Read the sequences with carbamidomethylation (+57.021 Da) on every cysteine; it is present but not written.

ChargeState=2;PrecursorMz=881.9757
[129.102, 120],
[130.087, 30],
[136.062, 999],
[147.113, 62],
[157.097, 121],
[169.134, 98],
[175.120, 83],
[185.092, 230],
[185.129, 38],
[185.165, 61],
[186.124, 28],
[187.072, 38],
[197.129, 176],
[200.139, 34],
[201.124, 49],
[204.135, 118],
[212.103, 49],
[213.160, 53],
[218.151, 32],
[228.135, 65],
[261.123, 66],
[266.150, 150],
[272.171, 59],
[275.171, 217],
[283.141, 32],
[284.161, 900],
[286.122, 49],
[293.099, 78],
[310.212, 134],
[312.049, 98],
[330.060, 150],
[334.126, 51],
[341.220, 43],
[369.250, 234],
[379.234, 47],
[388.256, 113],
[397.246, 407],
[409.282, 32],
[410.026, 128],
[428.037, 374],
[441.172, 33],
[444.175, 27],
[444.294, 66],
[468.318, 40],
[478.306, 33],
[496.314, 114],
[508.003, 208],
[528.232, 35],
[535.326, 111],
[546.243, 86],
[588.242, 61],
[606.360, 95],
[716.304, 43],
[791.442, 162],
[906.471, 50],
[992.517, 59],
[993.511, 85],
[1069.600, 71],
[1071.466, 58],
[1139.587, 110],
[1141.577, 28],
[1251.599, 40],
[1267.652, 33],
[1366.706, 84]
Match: SPVIVQFSNGGAAFIAGK
Chance of being right: 0.99
Competing matches: n/a
Elemental formula: C81H127N21O23 | Theoretical neutral mass: 1761.9414 Da | Intensity explained: 57% | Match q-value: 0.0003
Ion assignments: 129.102 -> y1-H2O+ | 130.087 -> y1-NH3+ | 147.113 -> y1+ | 157.097 -> a2+ | 169.134 -> internal PV-CO | 185.092 -> b2+ | 185.129 -> internal IA | 185.165 -> internal VI-CO | 186.124 -> y2-H2O+ | 197.129 -> internal PV | 200.139 -> internal VQ-CO | 204.135 -> y2+ | 213.160 -> internal VI | 228.135 -> internal VQ | 266.150 -> b3-H2O+ | 275.171 -> y3+ | 284.161 -> b3+ | 310.212 -> internal PVI | 341.220 -> internal IVQ | 369.250 -> a4+ | 379.234 -> b4-H2O+ | 388.256 -> y4+ | 397.246 -> b4+ | 409.282 -> internal PVIV | 468.318 -> a5+ | 478.306 -> b5-H2O+ | 496.314 -> b5+ | 535.326 -> y5+ | 606.360 -> y6+ | 791.442 -> y9+ | 992.517 -> y11+ | 1139.587 -> y12+ | 1267.652 -> y13+ | 1366.706 -> y14+

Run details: Proteins were subjected to digestion with trypsin.